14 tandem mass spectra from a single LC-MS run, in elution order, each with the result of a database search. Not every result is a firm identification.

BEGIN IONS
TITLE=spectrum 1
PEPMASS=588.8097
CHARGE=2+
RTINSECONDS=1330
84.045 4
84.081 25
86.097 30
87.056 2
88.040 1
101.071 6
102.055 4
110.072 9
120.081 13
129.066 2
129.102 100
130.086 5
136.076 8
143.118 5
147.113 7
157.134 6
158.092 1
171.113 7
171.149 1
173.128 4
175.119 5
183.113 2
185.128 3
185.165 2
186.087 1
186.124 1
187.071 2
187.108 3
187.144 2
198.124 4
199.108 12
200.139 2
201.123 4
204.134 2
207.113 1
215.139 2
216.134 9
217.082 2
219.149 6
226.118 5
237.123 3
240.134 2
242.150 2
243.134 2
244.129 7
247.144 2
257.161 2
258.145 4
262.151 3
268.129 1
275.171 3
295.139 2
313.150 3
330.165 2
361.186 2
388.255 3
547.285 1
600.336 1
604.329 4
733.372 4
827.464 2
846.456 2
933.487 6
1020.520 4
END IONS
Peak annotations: 84.05 [immonium E-H2O]; 84.08 [immonium K-NH3]; 86.10 [immonium L/I]; 101.07 [immonium Q]; 102.06 [immonium E]; 129.10 [a1]; 130.09 [y1-NH3]; 147.11 [y1]; 173.13 [SL-CO internal]; 183.11 [SL-H2O internal]; 201.12 [SL internal]; 215.14 [LE-CO internal]; 216.13 [a2]; 217.08 [ES internal]; 226.12 [b2-H2O]; 242.15 [LQ internal]; 243.13 [LE internal]; 244.13 [b2]; 257.16 [y2-H2O]; 258.15 [y2-NH3]; 275.17 [y2]; 313.15 [b3-H2O]; 330.17 [SLE internal]; 388.26 [y3]; 604.33 [y5]; 733.37 [y6]; 846.46 [y7]; 933.49 [y8]; 1020.52 [y9]
Candidates:
1) (cam)-VSSLESELQK | 0.90
Monoisotopic mass: 1175.6034 Da
Precursor mass error: +1.2 ppm

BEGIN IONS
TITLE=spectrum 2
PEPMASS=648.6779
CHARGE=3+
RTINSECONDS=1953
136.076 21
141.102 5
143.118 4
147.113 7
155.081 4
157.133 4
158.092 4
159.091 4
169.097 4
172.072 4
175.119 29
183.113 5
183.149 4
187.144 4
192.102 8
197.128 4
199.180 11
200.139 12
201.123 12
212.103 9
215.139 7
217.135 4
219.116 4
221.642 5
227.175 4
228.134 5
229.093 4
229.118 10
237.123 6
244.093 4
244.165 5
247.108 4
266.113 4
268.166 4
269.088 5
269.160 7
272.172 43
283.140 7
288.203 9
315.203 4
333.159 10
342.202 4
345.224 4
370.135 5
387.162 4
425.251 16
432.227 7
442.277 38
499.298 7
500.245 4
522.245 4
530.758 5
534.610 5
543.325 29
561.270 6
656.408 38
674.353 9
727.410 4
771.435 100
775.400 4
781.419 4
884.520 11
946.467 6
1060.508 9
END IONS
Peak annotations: 155.08 [PG internal]; 158.09 [y1-NH3]; 172.07 [GN internal]; 175.12 [y1]; 187.14 [IT-CO internal]; 197.13 [IT-H2O internal]; 200.14 [NI-CO internal]; 201.12 [VE-CO internal]; 215.14 [IT internal]; 221.64 [y4^2]; 228.13 [NI internal]; 229.09 [NN internal]; 229.12 [VE internal]; 268.17 [PGI internal]; 269.16 [b2-CH4SO]; 288.20 [y2]; 333.16 [b2]; 342.20 [VEI internal]; 345.22 [y3]; 387.16 [TGNN internal]; 425.25 [y4-NH3]; 432.23 [b3]; 442.28 [y4]; 522.25 [b9-NH3^2]; 530.76 [b9^2]; 543.33 [y5]; 561.27 [b4]; 656.41 [y6]; 674.35 [b5]; 771.44 [y7]; 775.40 [b6]; 884.52 [y8]; 946.47 [b8]; 1060.51 [b9]
Candidates:
1) (cam)-M(ox)KVEITGNNIDITPGIR | 0.50
2) M(ox)K(cam)VEITGNNIDITPGIR | 0.20
3) anything else | 0.30

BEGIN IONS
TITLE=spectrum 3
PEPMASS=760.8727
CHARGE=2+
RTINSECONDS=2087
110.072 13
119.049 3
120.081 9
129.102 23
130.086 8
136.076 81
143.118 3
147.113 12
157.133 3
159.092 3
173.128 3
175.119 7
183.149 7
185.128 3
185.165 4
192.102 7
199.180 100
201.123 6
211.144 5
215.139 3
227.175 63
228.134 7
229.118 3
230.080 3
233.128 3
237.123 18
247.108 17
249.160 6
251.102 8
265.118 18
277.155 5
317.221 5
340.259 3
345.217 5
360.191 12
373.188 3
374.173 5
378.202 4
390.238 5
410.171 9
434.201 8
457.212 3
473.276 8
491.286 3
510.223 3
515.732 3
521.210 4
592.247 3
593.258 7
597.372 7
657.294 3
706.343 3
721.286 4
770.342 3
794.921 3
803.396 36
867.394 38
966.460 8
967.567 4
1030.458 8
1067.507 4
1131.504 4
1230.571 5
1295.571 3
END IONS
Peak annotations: 129.10 [y1-H2O]; 130.09 [y1-NH3]; 136.08 [immonium Y]; 147.11 [y1]; 183.15 [PL-CO internal]; 199.18 [a2]; 211.14 [PL internal]; 227.18 [b2]; 237.12 [YT-CO internal]; 247.11 [YT-H2O internal]; 249.16 [IY-CO internal]; 265.12 [YT internal]; 277.16 [IY internal]; 360.19 [IYT-H2O internal]; 378.20 [IYT internal]; 390.24 [b3]; 434.20 [y7^2]; 473.28 [b4-H2O]; 491.29 [b4]; 510.22 [y4]; 515.73 [y8^2]; 521.21 [PLM(ox)M(diox) internal]; 592.25 [PLM(ox)M(diox)A internal]; 593.26 [y5-CH4SO]; 706.34 [y6-CH4SO]; 721.29 [PLM(ox)M(diox)AE internal]; 770.34 [y6]; 803.40 [y7-CH4SO]; 867.39 [y7]; 966.46 [y8-CH4SO]; 1030.46 [y8]; 1067.51 [y9-CH4SO]; 1131.50 [y9]; 1230.57 [y10-CH4SO]
Candidates:
1) LIYTYPLM(ox)M(diox)AEK | 0.90
Monoisotopic mass: 1519.7302 Da
Precursor mass error: +0.4 ppm

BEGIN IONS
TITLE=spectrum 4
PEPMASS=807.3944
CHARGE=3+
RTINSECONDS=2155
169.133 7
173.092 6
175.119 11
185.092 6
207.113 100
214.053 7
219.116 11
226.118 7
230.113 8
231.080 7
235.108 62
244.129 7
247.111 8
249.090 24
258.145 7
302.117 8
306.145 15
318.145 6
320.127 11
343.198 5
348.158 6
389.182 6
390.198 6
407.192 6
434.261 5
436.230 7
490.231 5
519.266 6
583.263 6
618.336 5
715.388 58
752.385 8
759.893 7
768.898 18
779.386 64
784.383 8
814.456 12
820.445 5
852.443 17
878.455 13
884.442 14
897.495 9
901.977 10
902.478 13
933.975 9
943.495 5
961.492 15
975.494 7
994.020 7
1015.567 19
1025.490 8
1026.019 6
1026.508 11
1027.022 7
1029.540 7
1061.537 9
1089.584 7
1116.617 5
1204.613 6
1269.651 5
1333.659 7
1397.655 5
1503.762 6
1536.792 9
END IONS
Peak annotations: 175.12 [y1]; 207.11 [a2]; 235.11 [b2]; 258.15 [SLG internal]; 306.15 [b3]; 318.15 [MVS internal]; 389.18 [b4-H2O]; 390.20 [y6^2]; 407.19 [b4]; 436.23 [y3]; 519.27 [y4-CH4SO]; 583.26 [y4]; 618.34 [y5-CH4SO]; 715.39 [y6-CH4SO]; 779.39 [y6]; 814.46 [y7-CH4SO]; 878.46 [y7]
Candidates:
1) AYATMVSLGIEDKM(diox)VPVM(ox)FNR | 0.50
2) AYATM(ox)VSLGIEDKMVPVM(diox)FNR | 0.20
3) AYATM(ox)VSLGIEDKM(diox)VPVMFNR | 0.20

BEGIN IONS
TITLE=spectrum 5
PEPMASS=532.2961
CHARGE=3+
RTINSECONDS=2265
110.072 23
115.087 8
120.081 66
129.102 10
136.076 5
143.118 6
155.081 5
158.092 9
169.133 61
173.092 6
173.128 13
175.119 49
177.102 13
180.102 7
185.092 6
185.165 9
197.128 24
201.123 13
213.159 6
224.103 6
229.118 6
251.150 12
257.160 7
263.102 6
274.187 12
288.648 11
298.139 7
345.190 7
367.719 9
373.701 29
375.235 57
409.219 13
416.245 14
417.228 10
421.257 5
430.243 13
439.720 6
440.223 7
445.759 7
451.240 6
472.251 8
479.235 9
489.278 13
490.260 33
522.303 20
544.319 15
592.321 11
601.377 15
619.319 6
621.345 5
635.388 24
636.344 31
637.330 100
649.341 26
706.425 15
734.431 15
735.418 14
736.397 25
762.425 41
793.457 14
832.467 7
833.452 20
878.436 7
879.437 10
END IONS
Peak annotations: 110.07 [immonium H]; 120.08 [immonium F]; 158.09 [y1-NH3]; 169.13 [PV-CO internal]; 173.13 [TV-CO internal]; 175.12 [y1]; 197.13 [PV internal]; 201.12 [TV internal]; 251.15 [HL internal]; 257.16 [y2-NH3]; 263.10 [FN(deam) internal]; 274.19 [y2]; 375.24 [y3]; 417.23 [y7^2]; 421.26 [HLGL internal]; 430.24 [b9^2]; 451.24 [a5]; 472.25 [y4-H2O]; 479.24 [b5]; 490.26 [y4]; 592.32 [b6]; 619.32 [y5-H2O]; 621.35 [a7]; 637.33 [y5]; 649.34 [b7]; 734.43 [a8]; 736.40 [y6]; 762.43 [b8]; 833.45 [y7]
Candidates:
1) GGQVHLGLPVFN(deam)TVR | 0.95
Monoisotopic mass: 1593.8627 Da
Precursor mass error: +2.3 ppm

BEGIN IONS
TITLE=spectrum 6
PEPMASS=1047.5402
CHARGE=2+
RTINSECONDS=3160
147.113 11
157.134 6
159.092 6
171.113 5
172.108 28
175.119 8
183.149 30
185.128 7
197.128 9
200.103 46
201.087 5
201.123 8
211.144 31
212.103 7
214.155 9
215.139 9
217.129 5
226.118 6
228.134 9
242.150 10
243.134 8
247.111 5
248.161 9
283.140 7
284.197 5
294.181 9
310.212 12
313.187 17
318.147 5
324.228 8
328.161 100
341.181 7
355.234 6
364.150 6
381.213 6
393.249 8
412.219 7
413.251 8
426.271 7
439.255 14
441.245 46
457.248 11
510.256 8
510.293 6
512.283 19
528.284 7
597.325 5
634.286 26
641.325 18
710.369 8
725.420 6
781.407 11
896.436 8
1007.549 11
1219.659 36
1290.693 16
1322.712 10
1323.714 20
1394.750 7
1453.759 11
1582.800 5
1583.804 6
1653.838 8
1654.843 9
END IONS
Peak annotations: 147.11 [y1]; 157.13 [IA-CO internal]; 172.11 [a2]; 183.15 [PL-CO internal]; 185.13 [IA internal]; 200.10 [b2]; 201.09 [AE internal]; 201.12 [y2-NH3]; 211.14 [PL internal]; 214.16 [QI-CO internal]; 215.14 [IE-CO internal]; 242.15 [QI internal]; 243.13 [IE internal]; 313.19 [AQI internal]; 324.23 [PLI internal]; 328.16 [b3]; 364.15 [AEY internal]; 381.21 [y3]; 413.25 [a4]; 439.26 [PLID internal]; 441.25 [b4]; 510.26 [y4]; 510.29 [PLIDA internal]; 512.28 [b5]; 597.33 [PLIDAS internal]; 641.33 [b6]; 710.37 [y6]; 781.41 [y7]; 896.44 [y8]; 1219.66 [y11]; 1290.69 [y12]; 1453.76 [y13]; 1582.80 [y14]; 1583.80 [y14 isotope]; 1653.84 [y15]; 1654.84 [y15 isotope]
Candidates:
1) (cam)-AAQIAEYAPLIDASIEYAK | 0.75
2) anything else | 0.25

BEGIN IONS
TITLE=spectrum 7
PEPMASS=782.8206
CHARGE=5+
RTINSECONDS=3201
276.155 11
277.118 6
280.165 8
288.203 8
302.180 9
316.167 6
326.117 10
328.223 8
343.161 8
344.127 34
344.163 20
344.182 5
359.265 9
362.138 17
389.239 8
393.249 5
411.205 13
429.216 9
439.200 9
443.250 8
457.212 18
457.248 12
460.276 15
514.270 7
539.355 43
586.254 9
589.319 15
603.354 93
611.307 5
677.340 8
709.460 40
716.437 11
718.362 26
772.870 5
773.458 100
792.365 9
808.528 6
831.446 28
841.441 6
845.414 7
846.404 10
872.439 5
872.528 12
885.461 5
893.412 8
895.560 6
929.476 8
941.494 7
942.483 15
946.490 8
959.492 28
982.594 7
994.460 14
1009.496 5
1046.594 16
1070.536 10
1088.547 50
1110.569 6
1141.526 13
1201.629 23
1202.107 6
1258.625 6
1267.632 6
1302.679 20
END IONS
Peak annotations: 302.18 [y5^2]; 328.22 [b3]; 343.16 [LDN internal]; 344.16 [PM(ox)V internal]; 359.27 [y3]; 443.25 [b4]; 457.25 [LPM(ox)V internal]; 539.36 [y5-CH4SO]; 603.35 [y5]; 611.31 [b6-NH3]; 709.46 [y7-CH4SO]; 716.44 [y6]; 773.46 [y7]; 808.53 [y8-CH4SO]; 841.44 [b8]; 872.53 [y8]; 895.56 [y9-CH4SO]; 942.48 [b18-NH3^2]; 982.59 [y10-CH4SO]; 1009.50 [b10-NH3]; 1046.59 [y10]
Candidates:
1) TLLDNANVANATHHIITTKQEFLDSISSVGLPM(ox)VLK with an M+3 precursor | 0.85
2) anything else | 0.15
Monoisotopic mass: 3906.0561 Da

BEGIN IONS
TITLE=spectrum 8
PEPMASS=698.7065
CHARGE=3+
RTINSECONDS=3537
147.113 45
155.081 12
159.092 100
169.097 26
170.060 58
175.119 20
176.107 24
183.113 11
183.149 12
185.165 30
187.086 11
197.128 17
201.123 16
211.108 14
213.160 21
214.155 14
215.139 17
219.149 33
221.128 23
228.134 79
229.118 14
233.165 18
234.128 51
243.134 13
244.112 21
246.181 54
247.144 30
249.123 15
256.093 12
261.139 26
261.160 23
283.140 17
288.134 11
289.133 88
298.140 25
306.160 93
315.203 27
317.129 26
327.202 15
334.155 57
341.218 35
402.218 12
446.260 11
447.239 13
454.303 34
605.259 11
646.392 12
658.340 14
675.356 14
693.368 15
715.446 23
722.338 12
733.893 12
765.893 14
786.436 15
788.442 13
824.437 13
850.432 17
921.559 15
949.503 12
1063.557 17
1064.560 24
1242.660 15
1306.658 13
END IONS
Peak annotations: 147.11 [y1]; 159.09 [immonium W]; 246.18 [y2]; 306.16 [a2]; 334.16 [b2]; 341.22 [LVQ internal]; 446.26 [y4]; 447.24 [b3]; 454.30 [LVQI internal]; 658.34 [y6-CH4SO]; 722.34 [y6]; 765.89 [y13-NH3^2]; 786.44 [y7-CH4SO]; 850.43 [y7]; 949.50 [y8]; 1242.66 [y11-CH4SO]; 1306.66 [y11]
Candidates:
1) WFLVQIEDLVKM(ox)EAEVK with an M+1 precursor | 0.95
Monoisotopic mass: 2092.0915 Da

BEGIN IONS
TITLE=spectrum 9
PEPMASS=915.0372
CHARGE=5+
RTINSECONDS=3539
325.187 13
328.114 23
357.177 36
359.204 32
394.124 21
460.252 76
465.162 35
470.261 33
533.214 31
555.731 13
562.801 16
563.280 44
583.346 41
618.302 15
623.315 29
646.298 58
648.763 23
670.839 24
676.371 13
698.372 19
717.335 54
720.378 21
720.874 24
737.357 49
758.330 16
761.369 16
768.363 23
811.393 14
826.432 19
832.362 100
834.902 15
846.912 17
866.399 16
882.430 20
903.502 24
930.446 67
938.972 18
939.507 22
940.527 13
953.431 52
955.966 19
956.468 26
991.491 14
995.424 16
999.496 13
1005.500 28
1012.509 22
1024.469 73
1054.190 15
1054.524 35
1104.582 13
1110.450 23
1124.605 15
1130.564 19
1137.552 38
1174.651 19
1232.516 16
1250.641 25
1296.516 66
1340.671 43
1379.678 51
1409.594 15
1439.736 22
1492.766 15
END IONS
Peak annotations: 359.20 [y3]; 394.12 [DYD internal]; 460.25 [y4]; 465.16 [ADYD internal]; 533.21 [b4]; 555.73 [b9^2]; 618.30 [a5]; 623.32 [y5]; 646.30 [b5]; 648.76 [b11^2]; 717.34 [b6]; 737.36 [y6]; 768.36 [b7-CH4SO]; 832.36 [b7]; 866.40 [y7]; 953.43 [y8]; 995.42 [b8]; 1024.47 [y9]; 1054.19 [y27^3]; 1054.52 [y27^3 isotope]; 1110.45 [b9]; 1137.55 [y10]; 1232.52 [b11-CH4SO]; 1250.64 [y11]; 1296.52 [b11]; 1379.68 [y12]; 1409.59 [b12]; 1492.77 [y13]
Candidates:
1) RDM(ox)NIADYDADLFAAIQEETVRQEEHIELIASENYTSPR with an M+2 precursor | 0.95
Monoisotopic mass: 4568.1402 Da

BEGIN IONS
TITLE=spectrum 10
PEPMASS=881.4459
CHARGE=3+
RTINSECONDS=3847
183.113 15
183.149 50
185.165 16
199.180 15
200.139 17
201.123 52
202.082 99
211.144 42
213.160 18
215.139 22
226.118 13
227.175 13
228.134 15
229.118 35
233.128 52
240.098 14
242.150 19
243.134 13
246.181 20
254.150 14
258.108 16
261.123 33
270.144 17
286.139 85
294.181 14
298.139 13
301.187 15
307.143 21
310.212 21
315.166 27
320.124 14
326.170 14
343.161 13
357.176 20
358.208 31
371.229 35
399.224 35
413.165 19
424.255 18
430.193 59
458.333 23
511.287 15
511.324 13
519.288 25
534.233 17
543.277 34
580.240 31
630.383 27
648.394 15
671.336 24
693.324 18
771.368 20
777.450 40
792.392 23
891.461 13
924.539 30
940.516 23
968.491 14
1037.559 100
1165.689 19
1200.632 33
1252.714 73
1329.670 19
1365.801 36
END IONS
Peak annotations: 202.08 [b2]; 246.18 [y2]; 286.14 [GDL internal]; 298.14 [b3-NH3]; 310.21 [PIV internal]; 315.17 [b3]; 320.12 [FGD internal]; 343.16 [NID internal]; 357.18 [DIQ internal]; 413.17 [b4-NH3]; 424.26 [PIVN internal]; 430.19 [b4]; 458.33 [y4]; 511.29 [PIVNS internal]; 519.29 [y9^2]; 543.28 [b5]; 580.24 [PYFGD internal]; 630.38 [y6]; 671.34 [b6]; 693.32 [PYFGDL internal]; 777.45 [y7]; 940.52 [y8]; 1037.56 [y9]; 1200.63 [y10]; 1329.67 [y11]
Candidates:
1) SNIDIQPIVNSMEYPYFGDLVVK with an M+1 precursor | 0.95
Monoisotopic mass: 2640.3145 Da

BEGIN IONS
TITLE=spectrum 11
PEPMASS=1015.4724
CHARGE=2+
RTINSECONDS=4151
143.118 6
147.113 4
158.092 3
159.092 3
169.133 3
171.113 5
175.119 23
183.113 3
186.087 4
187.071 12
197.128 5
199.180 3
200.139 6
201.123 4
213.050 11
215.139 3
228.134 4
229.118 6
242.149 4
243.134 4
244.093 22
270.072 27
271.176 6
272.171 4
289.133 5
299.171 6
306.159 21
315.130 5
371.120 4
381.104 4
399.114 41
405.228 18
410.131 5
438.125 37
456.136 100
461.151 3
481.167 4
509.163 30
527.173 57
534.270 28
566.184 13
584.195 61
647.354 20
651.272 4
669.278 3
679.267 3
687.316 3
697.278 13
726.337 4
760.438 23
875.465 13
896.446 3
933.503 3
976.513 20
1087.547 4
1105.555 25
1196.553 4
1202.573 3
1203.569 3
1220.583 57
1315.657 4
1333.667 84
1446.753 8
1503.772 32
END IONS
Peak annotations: 143.12 [GI-CO internal]; 158.09 [y1-NH3]; 171.11 [GI internal]; 175.12 [y1]; 186.09 [GAG internal]; 187.07 [GE internal]; 201.12 [LD-CO internal]; 213.05 [b2]; 215.14 [IE-CO internal]; 229.12 [LD internal]; 242.15 [AGI internal]; 243.13 [IE internal]; 244.09 [GEG internal]; 270.07 [b3]; 289.13 [y2-NH3]; 299.17 [GAGI internal]; 306.16 [y2]; 315.13 [GEGA internal]; 371.12 [a4]; 381.10 [b4-H2O]; 399.11 [b4]; 405.23 [y3]; 438.13 [b5-H2O]; 456.14 [b5]; 461.15 [DETD internal]; 509.16 [b6-H2O]; 527.17 [b6]; 534.27 [y4]; 566.18 [b7-H2O]; 584.20 [b7]; 647.35 [y5]; 679.27 [b8-H2O]; 697.28 [b8]; 760.44 [y6]; 875.47 [y7]; 976.51 [y8]; 1087.55 [y9-H2O]; 1105.56 [y9]; 1202.57 [y10-H2O]; 1203.57 [y10-H2O isotope]; 1220.58 [y10]; 1315.66 [y11-H2O]; 1333.67 [y11]; 1446.75 [y12]; 1503.77 [y13]
Candidates:
1) DN(-nh3)GEGAGILDETDIIEVMR | 0.75
2) anything else | 0.25

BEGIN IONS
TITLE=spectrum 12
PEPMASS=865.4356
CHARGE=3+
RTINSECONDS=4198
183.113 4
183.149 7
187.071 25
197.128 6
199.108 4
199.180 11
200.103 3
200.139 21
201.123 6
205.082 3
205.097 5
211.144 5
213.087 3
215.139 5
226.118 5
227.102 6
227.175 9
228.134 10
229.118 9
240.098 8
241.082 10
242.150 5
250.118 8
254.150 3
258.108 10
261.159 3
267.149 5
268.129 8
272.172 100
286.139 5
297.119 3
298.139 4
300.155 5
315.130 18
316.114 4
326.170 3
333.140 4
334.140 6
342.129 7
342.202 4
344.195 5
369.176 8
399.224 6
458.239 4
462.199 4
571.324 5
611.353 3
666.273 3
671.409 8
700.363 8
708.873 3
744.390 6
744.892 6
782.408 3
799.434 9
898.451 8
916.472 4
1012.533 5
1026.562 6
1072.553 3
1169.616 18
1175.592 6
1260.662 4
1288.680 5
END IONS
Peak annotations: 187.07 [y2-H2O]; 199.18 [a2]; 205.08 [y2]; 227.18 [b2]; 300.16 [AVE internal]; 315.13 [y3-H2O]; 316.11 [y3-NH3]; 333.14 [y3]; 334.14 [FGE internal]; 342.13 [PED internal]; 342.20 [EVI internal]; 344.20 [TNK internal]; 399.22 [AVEV internal]; 462.20 [FGEQ internal]; 666.27 [y6]; 671.41 [b6]; 700.36 [b12-NH3^2]; 708.87 [b12^2]; 744.39 [b13^2]; 744.89 [b13^2 isotope]; 1012.53 [b9]; 1175.59 [b10]; 1288.68 [b11]
Candidates:
1) LLTNKTPEDYLQAVEVIFGEQEG with an M+1 precursor | 0.85
2) anything else | 0.15
Monoisotopic mass: 2592.2959 Da

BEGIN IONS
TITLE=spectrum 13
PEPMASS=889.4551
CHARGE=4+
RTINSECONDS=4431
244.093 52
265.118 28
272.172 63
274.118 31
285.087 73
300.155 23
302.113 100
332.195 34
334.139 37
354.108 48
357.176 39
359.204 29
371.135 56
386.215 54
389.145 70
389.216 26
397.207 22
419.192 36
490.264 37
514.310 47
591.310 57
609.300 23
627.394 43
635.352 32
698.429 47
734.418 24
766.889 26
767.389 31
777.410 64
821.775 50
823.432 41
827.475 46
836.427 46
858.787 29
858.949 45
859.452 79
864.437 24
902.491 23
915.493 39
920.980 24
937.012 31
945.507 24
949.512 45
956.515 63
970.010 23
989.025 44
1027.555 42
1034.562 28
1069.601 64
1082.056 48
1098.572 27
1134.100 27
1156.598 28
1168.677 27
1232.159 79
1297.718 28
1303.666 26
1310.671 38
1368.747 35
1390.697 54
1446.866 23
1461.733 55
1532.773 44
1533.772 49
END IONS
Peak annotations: 272.17 [y2]; 300.16 [VAE internal]; 386.22 [y3]; 397.21 [PVAE internal]; 419.19 [b4]; 514.31 [y4]; 627.39 [y5]; 698.43 [y6]; 734.42 [y13^2]; 821.78 [y22^3]; 827.48 [y7]; 956.52 [y8]; 970.01 [y17^2]; 1069.60 [y9]; 1098.57 [y19^2]; 1134.10 [y20^2]; 1168.68 [y10]; 1232.16 [y22^2]; 1297.72 [y11]; 1368.75 [y12]
Candidates:
1) VGFDWN(deam)ELQPVAEKVNEEVAEVLEEAIKNPR with an M+2 precursor | 0.55
2) VGFDWNELQPVAEKVNEEVAEVLEEAIKNPR with an M+3 precursor | 0.20
3) VGFDWNELQ(deam)PVAEKVNEEVAEVLEEAIKNPR with an M+2 precursor | 0.15

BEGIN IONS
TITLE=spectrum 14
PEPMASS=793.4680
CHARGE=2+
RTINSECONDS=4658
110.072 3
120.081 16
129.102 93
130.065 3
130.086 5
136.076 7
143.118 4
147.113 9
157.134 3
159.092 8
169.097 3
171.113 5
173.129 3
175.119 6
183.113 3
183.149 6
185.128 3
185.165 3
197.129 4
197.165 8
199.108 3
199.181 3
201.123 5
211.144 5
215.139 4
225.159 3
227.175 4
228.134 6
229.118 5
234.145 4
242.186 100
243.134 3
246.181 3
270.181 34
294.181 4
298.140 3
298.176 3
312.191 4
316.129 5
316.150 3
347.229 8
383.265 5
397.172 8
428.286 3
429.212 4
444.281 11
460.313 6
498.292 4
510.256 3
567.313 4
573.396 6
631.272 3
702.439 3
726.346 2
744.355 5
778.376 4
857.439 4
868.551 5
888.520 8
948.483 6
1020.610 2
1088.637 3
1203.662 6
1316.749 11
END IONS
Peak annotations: 129.10 [a1]; 130.09 [y1-NH3]; 147.11 [y1]; 159.09 [immonium W]; 173.13 [SI-CO internal]; 183.11 [SI-H2O internal]; 197.13 [LT-H2O internal]; 199.18 [IL-CO internal]; 201.12 [SI internal]; 215.14 [LT internal]; 227.18 [IL internal]; 229.12 [LD internal]; 242.19 [a2]; 243.13 [EL internal]; 246.18 [y2]; 270.18 [b2]; 298.14 [LDS-H2O internal]; 316.13 [WE internal]; 316.15 [LDS internal]; 347.23 [y3]; 383.27 [b3]; 429.21 [IWE internal]; 460.31 [y4]; 498.29 [b4]; 567.31 [b5-H2O]; 573.40 [y5]; 702.44 [y6]; 888.52 [y7]; 1088.64 [y9]; 1203.66 [y10]; 1316.75 [y11]
Candidates:
1) (cam)-VILDSIWELLTVK | 0.70
2) anything else | 0.30

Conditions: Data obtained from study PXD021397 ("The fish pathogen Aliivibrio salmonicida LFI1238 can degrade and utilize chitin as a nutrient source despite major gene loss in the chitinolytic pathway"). The material is from Aliivibrio salmonicida LFI1238. The sample: strain: LFI1238; medium: minimal medium with 1% beta-chitin as sole carbon source; time: mid-exponential phase. The proteins were cleaved with trypsin. Acquisition: HCD on Q Exactive.